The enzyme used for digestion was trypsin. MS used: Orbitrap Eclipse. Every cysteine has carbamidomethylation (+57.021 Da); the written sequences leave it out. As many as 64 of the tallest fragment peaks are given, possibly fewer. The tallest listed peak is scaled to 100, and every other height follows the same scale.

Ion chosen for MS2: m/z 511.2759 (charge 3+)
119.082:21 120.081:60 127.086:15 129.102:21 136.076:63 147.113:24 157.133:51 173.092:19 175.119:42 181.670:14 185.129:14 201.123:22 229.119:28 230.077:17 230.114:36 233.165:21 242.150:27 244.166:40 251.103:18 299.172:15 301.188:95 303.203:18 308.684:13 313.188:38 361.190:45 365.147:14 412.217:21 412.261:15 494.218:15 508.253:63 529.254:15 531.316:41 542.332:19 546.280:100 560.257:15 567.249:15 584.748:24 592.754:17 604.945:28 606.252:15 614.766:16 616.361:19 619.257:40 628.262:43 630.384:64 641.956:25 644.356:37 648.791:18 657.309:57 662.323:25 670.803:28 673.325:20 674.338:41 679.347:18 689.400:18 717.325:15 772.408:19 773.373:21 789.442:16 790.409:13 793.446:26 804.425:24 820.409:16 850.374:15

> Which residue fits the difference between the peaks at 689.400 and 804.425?
The gap amounts to 115.025; the matching residue is aspartate (D) at residue mass 115.027.

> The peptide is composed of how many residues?
14 residues in total.

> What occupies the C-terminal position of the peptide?
K (lysine).

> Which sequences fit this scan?
IQAVQTSDFIQPGK
Confidence in the match: 99%

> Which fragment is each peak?
120.081 (imm(F)); 129.102 (y1-H2O); 147.113 (y1); 242.150 (b2); 301.188 (y3); 313.188 (b3); 412.217 (y4-NH3); 412.261 (b4); 542.332 (y5); 689.400 (y6); 804.425 (y7)
Likely interfering peptide: GGDYVLDGVK, charge 2, m/z 511.76; its peaks: 230.077 (b3); 303.203 (y3); 531.316 (y5); 630.384 (y6); 793.446 (y7)